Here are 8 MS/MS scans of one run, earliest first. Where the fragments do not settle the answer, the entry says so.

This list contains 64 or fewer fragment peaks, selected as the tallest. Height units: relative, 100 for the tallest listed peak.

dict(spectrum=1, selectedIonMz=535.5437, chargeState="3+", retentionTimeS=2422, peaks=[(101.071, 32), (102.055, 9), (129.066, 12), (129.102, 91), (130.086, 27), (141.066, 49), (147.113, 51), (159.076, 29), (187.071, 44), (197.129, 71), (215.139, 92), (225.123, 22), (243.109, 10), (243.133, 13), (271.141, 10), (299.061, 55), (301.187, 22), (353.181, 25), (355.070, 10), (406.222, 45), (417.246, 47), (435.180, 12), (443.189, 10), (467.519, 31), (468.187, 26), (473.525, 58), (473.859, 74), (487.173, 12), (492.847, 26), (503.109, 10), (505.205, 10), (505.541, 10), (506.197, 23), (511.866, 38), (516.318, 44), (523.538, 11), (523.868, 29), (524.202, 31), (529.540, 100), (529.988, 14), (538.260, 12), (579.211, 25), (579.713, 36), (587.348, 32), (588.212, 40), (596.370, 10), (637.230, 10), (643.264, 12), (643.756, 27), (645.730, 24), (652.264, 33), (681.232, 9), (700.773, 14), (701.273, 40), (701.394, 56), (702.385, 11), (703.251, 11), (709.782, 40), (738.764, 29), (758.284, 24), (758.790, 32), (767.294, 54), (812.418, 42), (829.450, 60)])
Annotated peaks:
- 529.540: precursor-18^3
- 129.102: y1-18
- 473.859: y12^3+i
- 473.525: y12^3
- 767.294: y13^2
- 147.113: y1
- 187.071: b2
- 709.782: y12^2
- 701.273: y12-17^2
- 511.866: y13^3
- 579.713: y10-17^2
- 652.264: y11^2
- 758.790: y13-17^2
- 159.076: a2
- 130.086: y1-17
- 643.756: y11-17^2
- 579.211: y5-18
- 758.284: y13-18^2
- 301.187: y3
- 700.773: y12-18^2
- 435.180: y11^3
- 643.264: y11-18^2
- 102.055: Imm-E
- 681.232: b12^2
Candidate: ADDKEAC[+57.0215]FAEEGPK with a calcium ion in place of two protons (+37.947 Da); the site is not settled (confidence 90%)

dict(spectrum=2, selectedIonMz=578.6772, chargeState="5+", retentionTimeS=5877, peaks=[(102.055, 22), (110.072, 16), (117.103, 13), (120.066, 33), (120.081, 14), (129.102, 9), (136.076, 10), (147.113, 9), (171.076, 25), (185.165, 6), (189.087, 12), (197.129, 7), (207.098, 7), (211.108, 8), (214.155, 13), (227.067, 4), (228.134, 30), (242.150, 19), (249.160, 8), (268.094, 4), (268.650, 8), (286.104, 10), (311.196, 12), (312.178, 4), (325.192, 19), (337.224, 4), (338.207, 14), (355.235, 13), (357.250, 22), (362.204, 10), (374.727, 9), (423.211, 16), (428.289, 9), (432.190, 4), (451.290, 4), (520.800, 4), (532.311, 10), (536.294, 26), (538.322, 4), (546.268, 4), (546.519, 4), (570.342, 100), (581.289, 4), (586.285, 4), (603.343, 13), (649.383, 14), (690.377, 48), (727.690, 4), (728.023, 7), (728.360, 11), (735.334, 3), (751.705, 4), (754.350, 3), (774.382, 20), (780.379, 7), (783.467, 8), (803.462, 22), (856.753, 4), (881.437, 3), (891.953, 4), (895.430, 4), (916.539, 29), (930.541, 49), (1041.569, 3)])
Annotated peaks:
- 120.066: y1
- 536.294: b4
- 102.055: a1
- 325.192: b5^2
- 423.211: b3
- 110.072: Imm-H
- 120.081: Imm-F
- 649.383: b5
- 189.087: y2-18
- 728.360: b19^3+2i
- 374.727: b6^2
- 268.650: b4^2
- 728.023: b19^3+i
- 207.098: y2
- 780.379: b21^3
- 546.268: y15^3
- 727.690: b19^3
Candidate: ERHIIVAC[+57.0215]EGSPHVPVHFDASVEDST as its M+1 isotope (confidence 90%)
Mods: carbamidomethylation on C8
Elemental formula: C124H190N36O42S
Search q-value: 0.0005
Source protein: Ribonuclease pancreatic (RNASE1, Q8SPN5)

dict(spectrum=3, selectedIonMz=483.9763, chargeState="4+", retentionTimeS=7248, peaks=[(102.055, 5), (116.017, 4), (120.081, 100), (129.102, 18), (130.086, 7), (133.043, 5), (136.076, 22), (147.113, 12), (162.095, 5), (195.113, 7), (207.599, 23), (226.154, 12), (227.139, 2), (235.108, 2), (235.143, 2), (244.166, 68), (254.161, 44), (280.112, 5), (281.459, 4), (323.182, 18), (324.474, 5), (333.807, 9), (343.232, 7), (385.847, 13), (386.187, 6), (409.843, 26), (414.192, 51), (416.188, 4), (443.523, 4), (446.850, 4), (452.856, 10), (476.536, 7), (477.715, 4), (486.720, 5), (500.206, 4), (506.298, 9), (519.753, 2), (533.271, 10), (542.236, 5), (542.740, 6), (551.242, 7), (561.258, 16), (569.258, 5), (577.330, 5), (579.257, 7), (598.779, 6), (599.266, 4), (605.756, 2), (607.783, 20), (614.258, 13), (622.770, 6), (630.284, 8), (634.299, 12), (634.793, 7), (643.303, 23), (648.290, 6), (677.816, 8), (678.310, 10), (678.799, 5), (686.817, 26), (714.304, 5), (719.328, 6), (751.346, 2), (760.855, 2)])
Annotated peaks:
- 120.081: Imm-F
- 244.166: y2
- 414.192: b3
- 254.161: b2
- 686.817: y12^2
- 207.599: b3^2
- 643.303: y11^2
- 136.076: Imm-Y
- 607.783: y10^2
- 129.102: y1-18
- 561.258: b4
- 614.258: b10^2
- 226.154: y2-18
- 634.299: y11-18^2
- 147.113: y1
- 678.310: y12-17^2
- 506.298: y4
- 677.816: y12-18^2
- 630.284: b5-18
- 634.793: y11-17^2
- 130.086: y1-17
- 343.232: y3
- 551.242: y9^2
- 648.290: b5
- 719.328: b6
- 542.740: y9-18^2+i
- 598.779: y10-18^2
- 133.043: Imm-C(cam)
- 577.330: y5
- 542.236: y9-18^2
- 102.055: Imm-E
- 714.304: b12^2
- 599.266: y10-17^2
- 500.206: b8^2
- 605.756: b10-17^2
- 751.346: y13-18^2
- 235.108: int FS
- 227.139: y2-17
Candidate: RPC[+57.0215]FSALELDEAYVPK + a calcium ion in place of two protons (+37.947 Da) (site open) (confidence 90%)

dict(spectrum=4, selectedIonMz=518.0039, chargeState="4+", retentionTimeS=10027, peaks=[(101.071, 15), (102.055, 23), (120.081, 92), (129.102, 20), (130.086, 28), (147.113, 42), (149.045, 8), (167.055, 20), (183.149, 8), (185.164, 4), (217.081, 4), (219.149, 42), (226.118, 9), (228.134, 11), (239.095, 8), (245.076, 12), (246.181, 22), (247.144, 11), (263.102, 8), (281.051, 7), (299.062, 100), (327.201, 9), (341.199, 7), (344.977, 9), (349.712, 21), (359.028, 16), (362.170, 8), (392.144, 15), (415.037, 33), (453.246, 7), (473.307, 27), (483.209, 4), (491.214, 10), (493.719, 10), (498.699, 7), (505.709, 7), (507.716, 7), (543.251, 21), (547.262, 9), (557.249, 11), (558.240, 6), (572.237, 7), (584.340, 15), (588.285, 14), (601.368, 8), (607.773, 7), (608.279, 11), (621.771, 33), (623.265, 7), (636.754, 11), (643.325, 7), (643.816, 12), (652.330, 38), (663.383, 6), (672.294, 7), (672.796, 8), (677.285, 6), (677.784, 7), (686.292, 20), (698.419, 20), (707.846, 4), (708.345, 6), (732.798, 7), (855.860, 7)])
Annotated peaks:
- 120.081: Imm-F
- 219.149: a2
- 147.113: y1
- 652.330: y11^2
- 130.086: y1-17
- 473.307: y4
- 102.055: Imm-E
- 246.181: y2
- 349.712: y6^2
- 129.102: y1-18
- 698.419: y6
- 392.144: int FDE
- 584.340: y5-17
- 101.071: Imm-Q
- 245.076: int DE
- 643.816: y11-17^2
- 228.134: int NL
- 247.144: b2
- 491.214: b4
- 226.118: int QP
- 327.201: int NLV
- 547.262: y9^2
- 263.102: int FD
- 601.368: y5
- 362.170: b3
- 341.199: y6-17^2
- 643.325: y11-18^2
- 453.246: int PQNL
- 708.345: y12-17^2+i
- 217.081: int DE-28
- 707.846: y12-17^2
Candidate: VFDEFQPLVEEPQNLVK + a calcium ion in place of two protons (+37.947 Da) (site open) (confidence 90%)

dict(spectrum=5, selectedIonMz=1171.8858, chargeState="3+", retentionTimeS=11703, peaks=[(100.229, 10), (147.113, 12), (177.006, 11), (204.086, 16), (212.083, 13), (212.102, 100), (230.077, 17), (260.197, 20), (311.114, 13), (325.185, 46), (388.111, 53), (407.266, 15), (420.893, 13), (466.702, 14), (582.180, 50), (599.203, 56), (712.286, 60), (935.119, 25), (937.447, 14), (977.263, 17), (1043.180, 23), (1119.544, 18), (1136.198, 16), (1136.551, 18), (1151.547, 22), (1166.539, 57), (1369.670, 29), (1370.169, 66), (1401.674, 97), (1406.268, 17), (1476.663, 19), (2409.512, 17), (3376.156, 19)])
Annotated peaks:
- 1401.674: y24^2
- 712.286: b6
- 599.203: b5
- 388.111: b3
- 582.180: b5-17
- 325.185: int PNL
- 260.197: y2
- 407.266: y3
- 937.447: y8
- 147.113: y1
Candidate: [+43.0058]-DDNPNLPPLVRPEVDVM[+15.9949]C[+57.0215]TAFHDNEATFLK (confidence 30%)

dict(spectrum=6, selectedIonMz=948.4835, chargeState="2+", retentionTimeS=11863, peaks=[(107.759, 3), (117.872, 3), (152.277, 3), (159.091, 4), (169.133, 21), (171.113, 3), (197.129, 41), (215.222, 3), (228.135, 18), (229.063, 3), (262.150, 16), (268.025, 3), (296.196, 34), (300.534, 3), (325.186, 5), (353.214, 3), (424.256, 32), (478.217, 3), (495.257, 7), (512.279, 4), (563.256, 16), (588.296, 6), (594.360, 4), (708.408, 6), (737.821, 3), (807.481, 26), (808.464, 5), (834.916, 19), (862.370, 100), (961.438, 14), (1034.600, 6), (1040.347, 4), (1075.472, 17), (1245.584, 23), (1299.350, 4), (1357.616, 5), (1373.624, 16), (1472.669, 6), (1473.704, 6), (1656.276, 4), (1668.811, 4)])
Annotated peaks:
- 862.370: y7
- 197.129: int PV
- 296.196: int PVV
- 424.256: b4
- 1245.584: y11
- 169.133: int PV-28
- 834.916: y15^2
- 228.135: b2
- 1075.472: y9
- 262.150: y2
- 563.256: y4
- 1373.624: y12
- 961.438: y8
- 1034.600: b10
- 708.408: b7
- 325.186: b3
- 1668.811: y15
- 594.360: int PVVQGL
- 159.091: Imm-W
- 171.113: int GL
Candidate: [+43.0058]-AIPVVQGLNVPSDWDSR (confidence 85%)
Mods: carbamylation on the N-terminus
Elemental formula: C83H130N24O27
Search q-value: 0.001
Source protein: Osteopontin isoform a (SPP1, F7F5M6)

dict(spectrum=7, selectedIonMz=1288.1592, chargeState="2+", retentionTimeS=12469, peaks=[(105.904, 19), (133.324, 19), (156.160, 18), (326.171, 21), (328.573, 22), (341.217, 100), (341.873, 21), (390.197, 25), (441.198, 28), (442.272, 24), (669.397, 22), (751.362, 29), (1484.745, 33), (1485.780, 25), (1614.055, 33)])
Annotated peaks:
- 341.217: y3
- 1484.745: y13
- 441.198: int PLDD
- 390.197: b3
- 442.272: y4
- 669.397: y6
- 326.171: int PLD
Candidate: LFEFPLDDLPSEFQQVNITPPK as its M+1 isotope (confidence 60%)

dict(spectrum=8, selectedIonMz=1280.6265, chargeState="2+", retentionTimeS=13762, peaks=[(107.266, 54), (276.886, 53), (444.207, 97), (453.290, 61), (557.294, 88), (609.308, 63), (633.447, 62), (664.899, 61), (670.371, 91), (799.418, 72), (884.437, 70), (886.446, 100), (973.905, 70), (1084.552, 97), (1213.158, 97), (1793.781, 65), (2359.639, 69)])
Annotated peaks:
- 886.446: y7
- 444.207: b4
- 1084.552: y9
- 670.371: b6
- 557.294: b5
- 799.418: b7
Candidate: [+43.0058]-GETLLLEC[+57.0215]FAEGLPTPQVDWNK (confidence 40%)

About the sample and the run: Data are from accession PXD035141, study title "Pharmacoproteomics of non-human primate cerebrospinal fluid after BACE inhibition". The sample is from Macaca mulatta. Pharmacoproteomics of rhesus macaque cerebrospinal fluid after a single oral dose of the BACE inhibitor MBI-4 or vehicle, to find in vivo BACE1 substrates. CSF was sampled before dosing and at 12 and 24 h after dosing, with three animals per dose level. Conditions of this sample: material: cerebrospinal fluid. Digestion protease: trypsin. Mass spectrometer: Q Exactive. Fragmentation method: HCD.